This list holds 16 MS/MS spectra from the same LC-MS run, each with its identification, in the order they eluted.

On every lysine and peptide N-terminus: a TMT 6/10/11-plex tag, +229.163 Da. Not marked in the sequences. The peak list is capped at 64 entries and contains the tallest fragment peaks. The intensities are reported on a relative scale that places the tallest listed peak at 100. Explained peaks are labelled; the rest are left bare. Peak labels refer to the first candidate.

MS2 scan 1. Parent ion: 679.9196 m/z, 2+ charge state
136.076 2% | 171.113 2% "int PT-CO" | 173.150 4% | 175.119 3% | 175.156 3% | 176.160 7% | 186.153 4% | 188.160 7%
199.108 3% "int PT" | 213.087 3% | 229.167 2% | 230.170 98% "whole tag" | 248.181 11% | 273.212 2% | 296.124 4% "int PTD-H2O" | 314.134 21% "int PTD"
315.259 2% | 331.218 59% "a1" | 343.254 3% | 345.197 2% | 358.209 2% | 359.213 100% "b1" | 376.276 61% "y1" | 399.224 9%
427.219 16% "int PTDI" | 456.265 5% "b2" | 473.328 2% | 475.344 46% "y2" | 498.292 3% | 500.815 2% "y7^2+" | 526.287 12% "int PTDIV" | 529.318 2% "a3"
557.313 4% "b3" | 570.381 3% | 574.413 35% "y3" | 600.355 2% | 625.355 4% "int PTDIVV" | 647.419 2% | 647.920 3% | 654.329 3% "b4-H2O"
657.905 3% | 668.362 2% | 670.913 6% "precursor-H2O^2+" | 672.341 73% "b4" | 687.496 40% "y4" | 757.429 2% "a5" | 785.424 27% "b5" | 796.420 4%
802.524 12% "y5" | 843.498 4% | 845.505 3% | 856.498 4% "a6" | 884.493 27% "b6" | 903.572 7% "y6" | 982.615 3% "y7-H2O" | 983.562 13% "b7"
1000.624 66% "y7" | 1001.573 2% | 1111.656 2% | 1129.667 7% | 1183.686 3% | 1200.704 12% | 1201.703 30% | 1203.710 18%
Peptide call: EPTDIVVK
Assignment confidence: 0.99
Other contenders: none
Monoisotopic mass: 1357.8223 Da; Explained intensity: 81%; Backbone bonds with an ion: 7 of 7; Organism: Drosophila melanogaster

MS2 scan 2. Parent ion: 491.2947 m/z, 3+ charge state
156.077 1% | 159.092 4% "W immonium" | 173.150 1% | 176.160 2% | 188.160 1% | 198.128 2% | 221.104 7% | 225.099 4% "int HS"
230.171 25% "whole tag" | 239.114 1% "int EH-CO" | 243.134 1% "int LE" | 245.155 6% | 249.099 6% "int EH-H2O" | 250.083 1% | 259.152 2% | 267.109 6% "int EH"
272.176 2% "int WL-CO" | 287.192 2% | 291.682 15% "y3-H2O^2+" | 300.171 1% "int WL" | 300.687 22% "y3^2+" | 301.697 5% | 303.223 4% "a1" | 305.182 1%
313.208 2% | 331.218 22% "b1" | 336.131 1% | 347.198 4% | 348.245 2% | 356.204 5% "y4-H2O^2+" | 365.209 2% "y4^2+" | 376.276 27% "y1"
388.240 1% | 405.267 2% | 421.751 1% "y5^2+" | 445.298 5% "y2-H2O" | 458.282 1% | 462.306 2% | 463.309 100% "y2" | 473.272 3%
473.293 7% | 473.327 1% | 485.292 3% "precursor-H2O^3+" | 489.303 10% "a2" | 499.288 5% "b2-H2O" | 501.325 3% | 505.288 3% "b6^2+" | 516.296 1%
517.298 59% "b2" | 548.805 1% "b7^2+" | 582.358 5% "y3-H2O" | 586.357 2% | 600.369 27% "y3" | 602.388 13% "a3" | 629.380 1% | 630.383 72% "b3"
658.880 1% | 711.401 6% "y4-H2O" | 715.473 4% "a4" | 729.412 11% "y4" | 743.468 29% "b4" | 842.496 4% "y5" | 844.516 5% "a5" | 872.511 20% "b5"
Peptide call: TWLLEHSK
Assignment confidence: 0.99
Other contenders: none
Monoisotopic mass: 1470.8600 Da; Explained intensity: 89%; Backbone bonds with an ion: 7 of 7; Organism: Drosophila melanogaster

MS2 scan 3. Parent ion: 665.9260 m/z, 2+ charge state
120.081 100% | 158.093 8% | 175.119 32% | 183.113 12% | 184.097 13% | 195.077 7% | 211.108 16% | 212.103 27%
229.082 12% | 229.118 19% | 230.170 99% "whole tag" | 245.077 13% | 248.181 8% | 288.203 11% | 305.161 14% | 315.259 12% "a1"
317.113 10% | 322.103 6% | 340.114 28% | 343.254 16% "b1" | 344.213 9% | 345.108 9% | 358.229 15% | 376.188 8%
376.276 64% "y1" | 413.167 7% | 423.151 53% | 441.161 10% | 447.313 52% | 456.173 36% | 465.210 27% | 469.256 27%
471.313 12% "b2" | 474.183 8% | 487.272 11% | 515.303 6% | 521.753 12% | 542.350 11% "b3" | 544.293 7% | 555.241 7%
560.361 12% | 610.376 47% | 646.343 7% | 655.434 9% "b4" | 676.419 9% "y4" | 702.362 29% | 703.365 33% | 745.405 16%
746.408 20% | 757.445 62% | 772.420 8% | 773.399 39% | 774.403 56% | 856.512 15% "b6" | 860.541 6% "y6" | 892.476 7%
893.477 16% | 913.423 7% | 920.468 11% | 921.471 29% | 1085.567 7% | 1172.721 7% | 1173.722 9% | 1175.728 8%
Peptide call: LQALSNVK
Assignment confidence: 0.90
Other contenders: none
Monoisotopic mass: 1329.8386 Da; Explained intensity: 19%; Backbone bonds with an ion: 6 of 7; Organism: Drosophila melanogaster

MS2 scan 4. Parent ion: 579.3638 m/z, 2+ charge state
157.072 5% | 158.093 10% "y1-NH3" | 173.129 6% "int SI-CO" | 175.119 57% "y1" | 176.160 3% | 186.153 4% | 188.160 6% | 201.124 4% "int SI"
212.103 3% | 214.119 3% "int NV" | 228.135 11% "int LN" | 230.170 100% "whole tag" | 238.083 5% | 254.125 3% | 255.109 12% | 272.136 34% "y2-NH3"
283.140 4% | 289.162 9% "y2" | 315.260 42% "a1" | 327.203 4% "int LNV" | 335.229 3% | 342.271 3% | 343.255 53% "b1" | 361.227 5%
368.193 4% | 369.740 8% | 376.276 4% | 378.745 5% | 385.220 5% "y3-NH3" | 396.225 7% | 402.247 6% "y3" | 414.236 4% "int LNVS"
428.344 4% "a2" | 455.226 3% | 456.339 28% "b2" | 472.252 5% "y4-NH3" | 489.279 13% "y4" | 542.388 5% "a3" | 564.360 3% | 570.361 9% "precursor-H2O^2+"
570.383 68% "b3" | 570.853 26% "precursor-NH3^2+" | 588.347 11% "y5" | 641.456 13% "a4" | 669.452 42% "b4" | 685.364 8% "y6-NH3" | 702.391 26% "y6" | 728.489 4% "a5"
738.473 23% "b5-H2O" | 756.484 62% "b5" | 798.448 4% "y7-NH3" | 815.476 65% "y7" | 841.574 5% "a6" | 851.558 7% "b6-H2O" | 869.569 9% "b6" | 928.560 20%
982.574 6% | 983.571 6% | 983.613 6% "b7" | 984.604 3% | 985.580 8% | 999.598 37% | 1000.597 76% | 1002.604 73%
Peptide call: ILNVSINR
Assignment confidence: 0.99
Other contenders: none
Monoisotopic mass: 1156.7131 Da; Explained intensity: 71%; Backbone bonds with an ion: 7 of 7; Organism: Drosophila melanogaster

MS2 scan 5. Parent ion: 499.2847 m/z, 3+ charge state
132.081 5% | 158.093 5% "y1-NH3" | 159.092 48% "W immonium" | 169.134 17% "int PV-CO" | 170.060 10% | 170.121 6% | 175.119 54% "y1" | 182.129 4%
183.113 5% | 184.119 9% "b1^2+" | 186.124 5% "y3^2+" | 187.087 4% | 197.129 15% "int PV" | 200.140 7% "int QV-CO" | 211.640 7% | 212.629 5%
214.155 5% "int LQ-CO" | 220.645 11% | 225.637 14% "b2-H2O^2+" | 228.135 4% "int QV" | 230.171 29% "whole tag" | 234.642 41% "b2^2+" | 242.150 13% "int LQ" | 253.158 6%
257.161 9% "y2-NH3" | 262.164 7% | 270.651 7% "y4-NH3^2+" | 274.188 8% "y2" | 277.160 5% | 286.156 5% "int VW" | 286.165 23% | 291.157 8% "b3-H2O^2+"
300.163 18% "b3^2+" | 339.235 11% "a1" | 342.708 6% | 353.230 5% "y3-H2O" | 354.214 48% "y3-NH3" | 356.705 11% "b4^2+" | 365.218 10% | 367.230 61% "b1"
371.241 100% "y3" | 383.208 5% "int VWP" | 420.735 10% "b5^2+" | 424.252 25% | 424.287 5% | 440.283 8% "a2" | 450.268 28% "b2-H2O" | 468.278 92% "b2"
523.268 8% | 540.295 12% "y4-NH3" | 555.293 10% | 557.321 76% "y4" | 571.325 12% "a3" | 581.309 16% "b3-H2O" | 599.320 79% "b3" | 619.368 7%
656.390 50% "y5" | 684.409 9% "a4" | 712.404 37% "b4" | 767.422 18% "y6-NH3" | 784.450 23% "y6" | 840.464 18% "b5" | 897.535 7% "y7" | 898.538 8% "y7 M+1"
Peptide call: HTMLQVWPVR
Assignment confidence: 0.99
Other contenders: none
Monoisotopic mass: 1494.8332 Da; Explained intensity: 86%; Backbone bonds with an ion: 9 of 9

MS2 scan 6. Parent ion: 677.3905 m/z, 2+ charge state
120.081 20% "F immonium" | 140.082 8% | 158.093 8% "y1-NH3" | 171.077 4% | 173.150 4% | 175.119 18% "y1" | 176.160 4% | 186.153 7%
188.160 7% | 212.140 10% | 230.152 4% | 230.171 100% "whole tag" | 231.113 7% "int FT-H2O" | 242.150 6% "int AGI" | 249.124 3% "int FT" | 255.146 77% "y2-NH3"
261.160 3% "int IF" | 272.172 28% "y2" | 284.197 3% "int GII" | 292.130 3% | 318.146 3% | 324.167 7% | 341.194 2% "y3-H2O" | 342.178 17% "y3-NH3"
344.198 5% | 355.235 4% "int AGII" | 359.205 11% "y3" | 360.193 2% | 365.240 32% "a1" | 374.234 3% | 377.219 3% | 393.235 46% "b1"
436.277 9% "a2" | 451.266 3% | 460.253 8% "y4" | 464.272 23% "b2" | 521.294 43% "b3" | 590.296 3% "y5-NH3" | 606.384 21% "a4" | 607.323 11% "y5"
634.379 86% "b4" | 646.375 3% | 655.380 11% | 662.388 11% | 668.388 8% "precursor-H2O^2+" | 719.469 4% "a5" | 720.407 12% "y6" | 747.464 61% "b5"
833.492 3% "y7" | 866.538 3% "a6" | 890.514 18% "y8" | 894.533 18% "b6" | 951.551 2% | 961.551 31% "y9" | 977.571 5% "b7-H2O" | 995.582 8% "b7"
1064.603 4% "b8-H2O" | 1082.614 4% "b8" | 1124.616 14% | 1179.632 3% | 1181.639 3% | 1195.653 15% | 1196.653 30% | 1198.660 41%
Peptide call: YAGIIFTSPR
Assignment confidence: 0.99
Other contenders: none
Monoisotopic mass: 1352.7655 Da; Explained intensity: 79%; Backbone bonds with an ion: 9 of 9

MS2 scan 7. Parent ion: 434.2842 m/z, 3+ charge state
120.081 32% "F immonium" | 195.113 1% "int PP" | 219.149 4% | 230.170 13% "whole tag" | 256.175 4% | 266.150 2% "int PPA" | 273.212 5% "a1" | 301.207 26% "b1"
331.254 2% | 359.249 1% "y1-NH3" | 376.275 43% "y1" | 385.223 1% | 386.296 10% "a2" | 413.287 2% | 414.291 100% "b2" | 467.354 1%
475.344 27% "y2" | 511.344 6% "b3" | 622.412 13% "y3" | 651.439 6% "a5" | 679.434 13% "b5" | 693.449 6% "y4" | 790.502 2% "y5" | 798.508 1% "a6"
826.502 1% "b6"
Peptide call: ALPPAFVK
Assignment confidence: 0.99
Other contenders: none
Monoisotopic mass: 1299.8320 Da; Explained intensity: 96%; Backbone bonds with an ion: 7 of 7; Organism: Drosophila melanogaster

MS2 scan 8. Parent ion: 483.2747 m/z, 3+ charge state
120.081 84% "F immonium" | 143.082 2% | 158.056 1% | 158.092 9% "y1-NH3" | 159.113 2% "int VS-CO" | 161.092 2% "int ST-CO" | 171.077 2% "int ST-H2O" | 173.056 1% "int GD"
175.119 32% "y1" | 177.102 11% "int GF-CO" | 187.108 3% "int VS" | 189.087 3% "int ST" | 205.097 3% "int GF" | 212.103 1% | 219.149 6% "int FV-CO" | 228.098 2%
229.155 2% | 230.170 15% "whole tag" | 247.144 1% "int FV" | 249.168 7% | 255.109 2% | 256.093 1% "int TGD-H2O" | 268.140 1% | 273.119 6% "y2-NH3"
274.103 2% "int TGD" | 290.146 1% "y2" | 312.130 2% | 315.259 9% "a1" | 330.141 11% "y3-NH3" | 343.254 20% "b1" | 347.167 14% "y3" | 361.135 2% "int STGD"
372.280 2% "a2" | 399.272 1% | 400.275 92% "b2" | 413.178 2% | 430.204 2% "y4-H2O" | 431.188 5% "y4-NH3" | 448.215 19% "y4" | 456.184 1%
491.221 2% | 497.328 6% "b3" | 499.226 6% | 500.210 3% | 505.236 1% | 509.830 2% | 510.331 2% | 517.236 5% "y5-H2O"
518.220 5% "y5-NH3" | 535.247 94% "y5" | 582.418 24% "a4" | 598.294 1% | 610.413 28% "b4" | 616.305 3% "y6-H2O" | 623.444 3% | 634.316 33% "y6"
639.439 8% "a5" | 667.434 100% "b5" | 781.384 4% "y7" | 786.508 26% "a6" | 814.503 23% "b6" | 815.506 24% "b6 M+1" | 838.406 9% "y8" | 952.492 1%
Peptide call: LGPLGFVSTGDR
Assignment confidence: 0.99
Other contenders: none
Monoisotopic mass: 1446.8034 Da; Explained intensity: 94%; Backbone bonds with an ion: 11 of 11

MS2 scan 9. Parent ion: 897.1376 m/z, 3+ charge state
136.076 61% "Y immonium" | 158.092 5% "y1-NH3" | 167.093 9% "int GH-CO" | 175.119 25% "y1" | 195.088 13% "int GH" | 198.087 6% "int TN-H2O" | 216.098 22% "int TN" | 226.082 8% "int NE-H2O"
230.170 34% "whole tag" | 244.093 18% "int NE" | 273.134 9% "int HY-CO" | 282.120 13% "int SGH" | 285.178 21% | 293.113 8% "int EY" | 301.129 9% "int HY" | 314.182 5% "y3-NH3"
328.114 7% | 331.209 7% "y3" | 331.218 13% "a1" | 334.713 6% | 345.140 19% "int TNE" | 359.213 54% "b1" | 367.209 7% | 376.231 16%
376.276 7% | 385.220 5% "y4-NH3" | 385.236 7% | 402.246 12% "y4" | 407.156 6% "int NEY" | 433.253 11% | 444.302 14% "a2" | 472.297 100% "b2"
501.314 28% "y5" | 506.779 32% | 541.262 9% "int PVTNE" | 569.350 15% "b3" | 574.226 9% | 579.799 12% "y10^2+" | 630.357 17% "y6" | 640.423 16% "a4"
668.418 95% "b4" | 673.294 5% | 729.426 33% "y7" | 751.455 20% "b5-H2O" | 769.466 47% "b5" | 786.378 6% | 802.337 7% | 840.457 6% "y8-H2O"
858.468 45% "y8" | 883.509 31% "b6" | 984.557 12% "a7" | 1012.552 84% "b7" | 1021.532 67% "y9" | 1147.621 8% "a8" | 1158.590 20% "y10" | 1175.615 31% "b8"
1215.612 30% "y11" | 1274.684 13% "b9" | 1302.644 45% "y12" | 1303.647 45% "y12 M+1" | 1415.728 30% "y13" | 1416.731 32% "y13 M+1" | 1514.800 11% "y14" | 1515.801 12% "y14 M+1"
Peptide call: ELPVTNEYVLSGHYEVEVAGVR
Assignment confidence: 0.99
Other contenders: none
Monoisotopic mass: 2688.3962 Da; Explained intensity: 90%; Backbone bonds with an ion: 20 of 21; Organism: Drosophila melanogaster

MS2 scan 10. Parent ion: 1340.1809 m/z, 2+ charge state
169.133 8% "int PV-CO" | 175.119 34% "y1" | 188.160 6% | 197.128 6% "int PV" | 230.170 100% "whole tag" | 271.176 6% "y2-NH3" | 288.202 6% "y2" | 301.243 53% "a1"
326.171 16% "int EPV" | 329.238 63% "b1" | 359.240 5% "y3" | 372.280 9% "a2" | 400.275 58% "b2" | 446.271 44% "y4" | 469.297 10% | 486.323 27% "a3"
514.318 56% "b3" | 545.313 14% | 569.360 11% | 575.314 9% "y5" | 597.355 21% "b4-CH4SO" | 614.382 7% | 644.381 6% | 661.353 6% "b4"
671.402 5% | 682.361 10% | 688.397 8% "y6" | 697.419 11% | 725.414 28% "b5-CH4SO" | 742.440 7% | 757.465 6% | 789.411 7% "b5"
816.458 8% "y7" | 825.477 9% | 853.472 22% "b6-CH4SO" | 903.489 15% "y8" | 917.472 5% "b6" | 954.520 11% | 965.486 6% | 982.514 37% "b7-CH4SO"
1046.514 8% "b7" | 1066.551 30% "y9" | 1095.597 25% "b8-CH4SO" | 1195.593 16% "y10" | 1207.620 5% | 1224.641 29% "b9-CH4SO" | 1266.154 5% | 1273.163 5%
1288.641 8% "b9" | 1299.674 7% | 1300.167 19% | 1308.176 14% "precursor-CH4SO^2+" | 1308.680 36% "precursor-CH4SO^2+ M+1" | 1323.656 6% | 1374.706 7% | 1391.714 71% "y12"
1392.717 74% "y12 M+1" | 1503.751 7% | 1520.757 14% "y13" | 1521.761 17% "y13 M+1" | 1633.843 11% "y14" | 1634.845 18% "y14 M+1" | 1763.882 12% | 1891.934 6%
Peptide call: VANM(ox)QQELEPVEYSQLESALR
Assignment confidence: 0.99
Other contenders: none
Monoisotopic mass: 2678.3424 Da; Explained intensity: 84%; Backbone bonds with an ion: 19 of 20; Organism: Drosophila melanogaster

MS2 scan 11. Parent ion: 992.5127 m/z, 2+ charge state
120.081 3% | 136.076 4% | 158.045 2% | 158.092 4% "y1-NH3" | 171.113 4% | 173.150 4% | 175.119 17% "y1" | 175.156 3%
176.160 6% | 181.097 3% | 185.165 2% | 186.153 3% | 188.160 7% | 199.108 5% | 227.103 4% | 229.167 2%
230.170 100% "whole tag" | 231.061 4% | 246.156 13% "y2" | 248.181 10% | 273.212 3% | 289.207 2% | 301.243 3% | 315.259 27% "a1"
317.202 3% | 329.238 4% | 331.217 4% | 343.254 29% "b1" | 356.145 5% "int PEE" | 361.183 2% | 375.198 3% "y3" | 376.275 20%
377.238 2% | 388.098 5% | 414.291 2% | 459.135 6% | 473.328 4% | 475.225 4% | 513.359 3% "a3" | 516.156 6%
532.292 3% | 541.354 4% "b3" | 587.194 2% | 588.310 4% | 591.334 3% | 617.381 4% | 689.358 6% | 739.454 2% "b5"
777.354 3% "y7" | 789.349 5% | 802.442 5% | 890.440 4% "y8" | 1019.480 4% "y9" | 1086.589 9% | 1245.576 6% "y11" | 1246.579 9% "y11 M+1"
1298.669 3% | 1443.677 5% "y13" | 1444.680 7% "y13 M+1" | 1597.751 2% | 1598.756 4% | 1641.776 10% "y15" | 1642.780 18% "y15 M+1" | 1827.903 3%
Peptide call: LPTPTPEELAAMEEAR
Assignment confidence: 0.99
Other contenders: none
Monoisotopic mass: 1983.0186 Da; Explained intensity: 59%; Backbone bonds with an ion: 9 of 15; Organism: Drosophila melanogaster

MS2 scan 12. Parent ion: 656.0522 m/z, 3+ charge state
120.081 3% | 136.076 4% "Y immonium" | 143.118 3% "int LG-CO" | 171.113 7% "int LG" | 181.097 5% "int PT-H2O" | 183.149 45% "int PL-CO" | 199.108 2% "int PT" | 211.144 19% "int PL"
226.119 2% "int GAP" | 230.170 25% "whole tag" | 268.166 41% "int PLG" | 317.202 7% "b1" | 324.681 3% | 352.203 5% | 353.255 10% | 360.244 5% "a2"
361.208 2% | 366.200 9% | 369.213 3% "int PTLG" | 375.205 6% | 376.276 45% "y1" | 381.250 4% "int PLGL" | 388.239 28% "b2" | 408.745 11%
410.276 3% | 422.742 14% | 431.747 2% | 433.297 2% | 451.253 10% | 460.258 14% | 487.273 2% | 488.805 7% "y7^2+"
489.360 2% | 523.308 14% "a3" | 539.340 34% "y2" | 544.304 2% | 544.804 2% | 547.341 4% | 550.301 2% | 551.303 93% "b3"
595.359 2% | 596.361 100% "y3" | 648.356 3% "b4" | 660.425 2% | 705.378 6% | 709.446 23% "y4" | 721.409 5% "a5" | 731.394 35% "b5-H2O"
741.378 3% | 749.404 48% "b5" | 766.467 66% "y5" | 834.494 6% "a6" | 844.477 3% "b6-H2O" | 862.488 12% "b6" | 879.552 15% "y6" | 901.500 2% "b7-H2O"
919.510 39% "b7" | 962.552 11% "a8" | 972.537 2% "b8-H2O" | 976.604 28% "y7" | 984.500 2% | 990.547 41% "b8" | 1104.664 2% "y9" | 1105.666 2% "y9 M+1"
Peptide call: SAYPTLGAPLGLGYK
Assignment confidence: 0.99
Other contenders: none
Monoisotopic mass: 1965.1341 Da; Explained intensity: 87%; Backbone bonds with an ion: 14 of 14; Organism: Drosophila melanogaster

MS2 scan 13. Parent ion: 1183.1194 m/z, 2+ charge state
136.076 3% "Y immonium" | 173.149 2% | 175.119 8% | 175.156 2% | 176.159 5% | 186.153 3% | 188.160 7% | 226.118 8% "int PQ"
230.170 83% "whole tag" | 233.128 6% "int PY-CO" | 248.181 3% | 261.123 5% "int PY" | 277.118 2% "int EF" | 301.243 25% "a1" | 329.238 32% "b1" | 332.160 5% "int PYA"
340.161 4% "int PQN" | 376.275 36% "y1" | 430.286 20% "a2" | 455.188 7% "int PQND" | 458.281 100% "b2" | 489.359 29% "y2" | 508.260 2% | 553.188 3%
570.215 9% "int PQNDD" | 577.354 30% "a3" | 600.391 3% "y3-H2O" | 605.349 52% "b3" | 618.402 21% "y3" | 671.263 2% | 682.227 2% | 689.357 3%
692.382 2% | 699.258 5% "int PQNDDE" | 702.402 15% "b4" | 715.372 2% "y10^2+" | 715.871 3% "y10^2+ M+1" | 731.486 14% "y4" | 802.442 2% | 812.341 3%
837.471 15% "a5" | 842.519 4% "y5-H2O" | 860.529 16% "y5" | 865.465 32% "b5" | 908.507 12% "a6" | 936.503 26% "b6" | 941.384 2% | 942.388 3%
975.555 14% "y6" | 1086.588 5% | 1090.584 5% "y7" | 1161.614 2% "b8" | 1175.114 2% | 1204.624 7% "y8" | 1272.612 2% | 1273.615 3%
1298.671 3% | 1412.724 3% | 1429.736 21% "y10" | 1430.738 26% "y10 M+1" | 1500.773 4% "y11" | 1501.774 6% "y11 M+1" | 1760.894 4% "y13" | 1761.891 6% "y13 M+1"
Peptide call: VEFPYAPQNDDELELK
Assignment confidence: 0.99
Other contenders: none
Monoisotopic mass: 2364.2255 Da; Explained intensity: 91%; Backbone bonds with an ion: 14 of 15; Organism: Drosophila melanogaster

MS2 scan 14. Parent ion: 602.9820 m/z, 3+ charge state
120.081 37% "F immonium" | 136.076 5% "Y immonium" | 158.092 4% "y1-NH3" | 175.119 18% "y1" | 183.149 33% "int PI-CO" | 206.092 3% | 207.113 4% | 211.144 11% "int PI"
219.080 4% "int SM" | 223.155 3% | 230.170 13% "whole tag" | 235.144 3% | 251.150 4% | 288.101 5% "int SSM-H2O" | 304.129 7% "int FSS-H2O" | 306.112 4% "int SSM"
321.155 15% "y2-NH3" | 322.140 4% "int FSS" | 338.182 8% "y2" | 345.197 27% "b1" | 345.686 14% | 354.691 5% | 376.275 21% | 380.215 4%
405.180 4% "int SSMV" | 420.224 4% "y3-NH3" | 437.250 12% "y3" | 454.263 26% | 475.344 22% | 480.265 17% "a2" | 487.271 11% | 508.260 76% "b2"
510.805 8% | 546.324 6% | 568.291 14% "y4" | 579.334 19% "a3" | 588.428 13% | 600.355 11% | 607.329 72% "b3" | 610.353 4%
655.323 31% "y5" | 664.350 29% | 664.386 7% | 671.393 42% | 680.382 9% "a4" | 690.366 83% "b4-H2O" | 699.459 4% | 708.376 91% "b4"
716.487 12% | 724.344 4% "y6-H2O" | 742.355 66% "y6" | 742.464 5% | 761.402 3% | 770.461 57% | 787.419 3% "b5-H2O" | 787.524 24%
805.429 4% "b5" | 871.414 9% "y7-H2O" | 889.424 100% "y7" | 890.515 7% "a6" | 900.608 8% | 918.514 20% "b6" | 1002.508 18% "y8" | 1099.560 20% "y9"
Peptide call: DYVTPIFSSMVYR
Assignment confidence: 0.99
Other contenders: none
Monoisotopic mass: 1805.9225 Da; Explained intensity: 71%; Backbone bonds with an ion: 12 of 12; Organism: Drosophila melanogaster
Likely co-fragmented peptide: AADLAVHLAQIVK, 3+, precursor 603.05. Ions: 376.275 -> y1, 475.344 -> y2, 487.271 -> b3, 588.428 -> y3, 600.355 -> b4, 671.393 -> b5, 716.487 -> y4, 770.461 -> b6, 787.524 -> y5, 900.608 -> y6

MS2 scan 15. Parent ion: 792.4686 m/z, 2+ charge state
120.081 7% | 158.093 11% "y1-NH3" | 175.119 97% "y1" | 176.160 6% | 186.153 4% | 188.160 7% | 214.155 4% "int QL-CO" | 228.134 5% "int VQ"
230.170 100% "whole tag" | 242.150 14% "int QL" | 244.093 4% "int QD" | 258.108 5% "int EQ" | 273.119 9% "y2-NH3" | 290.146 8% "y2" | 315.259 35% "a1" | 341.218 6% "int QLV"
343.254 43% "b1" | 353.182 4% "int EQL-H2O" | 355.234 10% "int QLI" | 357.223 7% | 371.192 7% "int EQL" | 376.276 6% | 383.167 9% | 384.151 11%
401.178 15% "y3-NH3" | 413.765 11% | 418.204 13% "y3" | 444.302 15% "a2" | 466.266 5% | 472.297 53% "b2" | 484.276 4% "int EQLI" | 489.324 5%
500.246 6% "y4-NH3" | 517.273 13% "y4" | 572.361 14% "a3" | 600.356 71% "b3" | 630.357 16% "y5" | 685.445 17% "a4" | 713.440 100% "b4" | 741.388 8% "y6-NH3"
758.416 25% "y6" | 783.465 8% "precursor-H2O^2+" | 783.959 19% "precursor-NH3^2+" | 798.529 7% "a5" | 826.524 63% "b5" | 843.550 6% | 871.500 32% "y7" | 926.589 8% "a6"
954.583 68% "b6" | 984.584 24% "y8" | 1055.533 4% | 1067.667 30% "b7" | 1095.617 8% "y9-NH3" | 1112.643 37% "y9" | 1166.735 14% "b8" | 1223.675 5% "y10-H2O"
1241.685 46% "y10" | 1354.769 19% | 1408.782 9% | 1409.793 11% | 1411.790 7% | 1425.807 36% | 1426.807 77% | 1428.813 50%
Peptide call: LEQLIQLVQDR
Assignment confidence: 0.99
Other contenders: none
Monoisotopic mass: 1582.9245 Da; Explained intensity: 79%; Backbone bonds with an ion: 10 of 10; Organism: Drosophila melanogaster

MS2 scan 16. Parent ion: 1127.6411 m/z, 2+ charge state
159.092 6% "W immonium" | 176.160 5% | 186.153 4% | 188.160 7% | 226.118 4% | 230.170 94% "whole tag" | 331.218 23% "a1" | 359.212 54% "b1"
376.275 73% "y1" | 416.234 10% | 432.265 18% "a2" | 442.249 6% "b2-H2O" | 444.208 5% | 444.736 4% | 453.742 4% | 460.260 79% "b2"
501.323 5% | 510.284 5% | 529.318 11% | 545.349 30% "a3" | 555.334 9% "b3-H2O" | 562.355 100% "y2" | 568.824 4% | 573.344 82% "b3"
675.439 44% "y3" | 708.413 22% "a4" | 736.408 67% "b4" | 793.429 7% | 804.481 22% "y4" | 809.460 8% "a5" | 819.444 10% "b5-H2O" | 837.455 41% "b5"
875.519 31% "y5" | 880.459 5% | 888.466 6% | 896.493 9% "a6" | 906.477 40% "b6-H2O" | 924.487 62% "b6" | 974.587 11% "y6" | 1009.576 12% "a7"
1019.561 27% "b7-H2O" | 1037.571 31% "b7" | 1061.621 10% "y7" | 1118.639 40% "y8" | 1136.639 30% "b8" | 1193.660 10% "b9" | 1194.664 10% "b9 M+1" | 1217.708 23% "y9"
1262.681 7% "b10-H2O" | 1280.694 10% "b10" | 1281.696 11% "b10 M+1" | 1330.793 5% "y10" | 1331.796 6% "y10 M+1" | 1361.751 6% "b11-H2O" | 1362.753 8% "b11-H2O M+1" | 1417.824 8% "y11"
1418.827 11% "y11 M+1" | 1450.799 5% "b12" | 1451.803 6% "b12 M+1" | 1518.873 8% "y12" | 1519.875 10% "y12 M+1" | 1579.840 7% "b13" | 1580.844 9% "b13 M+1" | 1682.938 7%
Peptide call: ETLYTSIVGSVAEIWK
Assignment confidence: 0.99
Other contenders: none
Monoisotopic mass: 2253.2662 Da; Explained intensity: 93%; Backbone bonds with an ion: 15 of 15; Organism: Drosophila melanogaster

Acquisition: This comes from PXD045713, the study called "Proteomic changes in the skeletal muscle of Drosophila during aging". Species of origin: Drosophila melanogaster. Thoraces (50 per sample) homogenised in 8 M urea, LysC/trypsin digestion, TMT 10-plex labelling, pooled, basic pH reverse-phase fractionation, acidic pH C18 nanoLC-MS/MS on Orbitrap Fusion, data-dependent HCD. Recorded for this sample: run type: fraction series; strain: w1118; material: thorax (skeletal muscle), male; mixed conditions: age 1 week and 8 weeks; fraction: 11. The protease used was trypsin. The fragmentation method was HCD, and the measurements were made on Orbitrap Fusion.